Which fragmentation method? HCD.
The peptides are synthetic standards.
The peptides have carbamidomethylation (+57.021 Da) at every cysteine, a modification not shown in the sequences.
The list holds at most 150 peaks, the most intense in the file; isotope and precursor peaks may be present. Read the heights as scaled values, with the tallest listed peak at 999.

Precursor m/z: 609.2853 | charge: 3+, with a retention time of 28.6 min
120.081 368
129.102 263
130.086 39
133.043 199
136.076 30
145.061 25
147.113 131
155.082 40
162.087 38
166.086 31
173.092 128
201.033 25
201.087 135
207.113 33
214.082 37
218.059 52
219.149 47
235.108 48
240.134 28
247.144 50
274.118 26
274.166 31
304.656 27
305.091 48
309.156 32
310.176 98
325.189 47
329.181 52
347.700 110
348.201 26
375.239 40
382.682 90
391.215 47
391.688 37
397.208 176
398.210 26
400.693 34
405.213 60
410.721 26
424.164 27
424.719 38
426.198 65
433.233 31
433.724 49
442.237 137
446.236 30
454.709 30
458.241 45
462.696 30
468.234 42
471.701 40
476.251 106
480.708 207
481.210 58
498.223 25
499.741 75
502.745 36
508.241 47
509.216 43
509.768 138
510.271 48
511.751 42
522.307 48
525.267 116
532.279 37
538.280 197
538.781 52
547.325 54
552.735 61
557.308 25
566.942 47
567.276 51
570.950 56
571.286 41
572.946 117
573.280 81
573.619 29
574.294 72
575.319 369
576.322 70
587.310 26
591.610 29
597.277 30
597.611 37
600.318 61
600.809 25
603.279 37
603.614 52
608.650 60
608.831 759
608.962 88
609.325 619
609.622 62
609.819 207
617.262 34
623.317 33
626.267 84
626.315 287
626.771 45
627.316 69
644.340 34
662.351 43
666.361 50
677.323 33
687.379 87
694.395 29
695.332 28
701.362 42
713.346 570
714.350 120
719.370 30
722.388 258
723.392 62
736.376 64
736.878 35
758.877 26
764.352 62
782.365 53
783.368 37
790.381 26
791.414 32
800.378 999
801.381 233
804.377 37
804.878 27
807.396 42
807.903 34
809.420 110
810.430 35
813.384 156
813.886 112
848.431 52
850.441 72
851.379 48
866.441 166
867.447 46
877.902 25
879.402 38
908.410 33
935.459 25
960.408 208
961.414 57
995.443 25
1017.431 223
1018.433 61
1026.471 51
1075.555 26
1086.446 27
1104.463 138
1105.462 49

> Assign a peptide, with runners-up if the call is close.
AEKFVFSGCSSTQSYK - confident

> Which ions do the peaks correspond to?
120.081: immonium F
129.102: y1-H2O
130.086: y1-NH3
133.043: immonium C(cam)
136.076: immonium Y
145.061: int SG
147.113: y1
173.092: a2
201.087: b2
207.113: int FS-CO
218.059: int GC
219.149: int FV-CO
235.108: int FS
247.144: int FV
304.656: y5-H2O²⁺
305.091: int SGC
310.176: y2
329.181: b3
375.239: int KFV
391.688: y7-H2O²⁺
397.208: y3
398.210: y3 13C
400.693: y7²⁺
405.213: b7²⁺
424.719: b8-H2O²⁺
433.724: b8²⁺
458.241: b4-H2O
471.701: y8-H2O²⁺
476.251: b4
480.708: y8²⁺
481.210: y8²⁺ 13C
508.241: y4-NH3
509.216: y9²⁺
522.307: int KFVF
525.267: y4
547.325: a5
552.735: y10²⁺
557.308: b5-H2O
575.319: b5
576.322: b5 13C
603.279: parent-H2O³⁺
603.614: parent-NH3³⁺
617.262: y11-H2O²⁺
626.267: y11²⁺
626.315: y5
626.771: y11²⁺ 13C
627.316: y5 13C
694.395: a6
695.332: y6-H2O
713.346: y6
714.350: y6 13C
722.388: b6
723.392: b6 13C
782.365: y7-H2O
783.368: y7-H2O 13C
791.414: b7-H2O
800.378: y7
801.381: y7 13C
804.377: y14-H2O²⁺
804.878: y14-H2O²⁺ 13C
809.420: b7
810.430: b7 13C
813.384: y14²⁺
813.886: y14²⁺ 13C
848.431: b8-H2O
866.441: b8
867.447: b8 13C
877.902: y15²⁺
960.408: y8
961.414: y8 13C
1017.431: y9
1018.433: y9 13C
1026.471: b9
1086.446: y10-H2O
1104.463: y10
1105.462: y10 13C

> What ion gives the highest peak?
The peak at m/z 800.378 belongs to y7, i.e. the last 7 residues (SSTQSYK), charge 1+.

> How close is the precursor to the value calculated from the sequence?
Referenced to the computed m/z of 609.2857, the error is -0.6 ppm.

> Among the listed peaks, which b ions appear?
b2, b3, b4, b5, b6, b7, b8 and b9.

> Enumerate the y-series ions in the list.
y1, y2, y3, y4, y5, y6, y7, y8, y9, y10, y11, y14 and y15.